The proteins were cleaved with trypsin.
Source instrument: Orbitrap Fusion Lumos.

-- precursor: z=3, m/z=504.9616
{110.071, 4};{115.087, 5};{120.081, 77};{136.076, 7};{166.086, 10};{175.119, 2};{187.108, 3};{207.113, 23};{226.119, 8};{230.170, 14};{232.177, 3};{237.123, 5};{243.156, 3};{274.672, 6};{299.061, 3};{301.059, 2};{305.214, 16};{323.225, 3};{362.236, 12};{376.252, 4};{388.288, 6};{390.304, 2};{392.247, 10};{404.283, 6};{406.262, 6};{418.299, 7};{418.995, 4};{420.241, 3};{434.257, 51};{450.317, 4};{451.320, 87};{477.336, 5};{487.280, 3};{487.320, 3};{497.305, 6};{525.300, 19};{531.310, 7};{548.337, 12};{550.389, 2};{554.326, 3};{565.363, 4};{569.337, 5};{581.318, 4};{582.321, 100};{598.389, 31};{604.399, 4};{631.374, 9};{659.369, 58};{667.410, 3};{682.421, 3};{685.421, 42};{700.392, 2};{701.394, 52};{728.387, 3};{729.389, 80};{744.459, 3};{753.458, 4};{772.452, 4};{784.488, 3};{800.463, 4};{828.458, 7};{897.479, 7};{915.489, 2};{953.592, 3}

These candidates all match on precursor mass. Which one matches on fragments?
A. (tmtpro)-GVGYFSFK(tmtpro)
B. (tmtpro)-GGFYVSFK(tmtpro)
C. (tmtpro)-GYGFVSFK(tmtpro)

Answer: C
b and y ions matched to peaks: 6 for A, 8 for B and 10 for C.

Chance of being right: 99%
Peak annotations:
Imm-F: 120.081
Imm-Y: 136.076
internal-VS: 187.108
intact tag: 305.214
b1: 362.236
y1: 451.320
a2: 497.305
b2: 525.300
a3: 554.326
b3: 582.321
y2: 598.389
y3-H2O: 667.410
y3: 685.421
a4: 701.394
b4: 729.389
y4: 784.488
a5: 800.463
b5: 828.458
b6-H2O: 897.479
b6: 915.489